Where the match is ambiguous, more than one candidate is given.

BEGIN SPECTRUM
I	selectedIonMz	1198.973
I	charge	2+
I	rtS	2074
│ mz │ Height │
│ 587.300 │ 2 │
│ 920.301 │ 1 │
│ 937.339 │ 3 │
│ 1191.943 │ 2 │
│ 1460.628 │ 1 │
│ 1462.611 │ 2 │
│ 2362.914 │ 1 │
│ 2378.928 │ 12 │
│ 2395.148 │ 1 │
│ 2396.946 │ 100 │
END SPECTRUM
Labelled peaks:
- 587.300: y5
- 1460.628: y13
- 937.339: b9
- 920.301: b9-17
- 2396.946: p
Best candidate: QEESSSSSDPDADC[+71.0371]SVDVDEPK, 60%
Measured neutral mass: 2395.931 Da

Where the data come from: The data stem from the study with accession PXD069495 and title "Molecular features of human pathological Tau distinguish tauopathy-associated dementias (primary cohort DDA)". The sample under study is from Homo sapiens. Recorded for this sample: material: cerebral cortex; clinical group: chronic traumatic encephalopathy; extract: sarkosyl-insoluble fraction. The digesting enzyme was trypsin. The mass spectrometer used for acquisition was timsTOF Pro.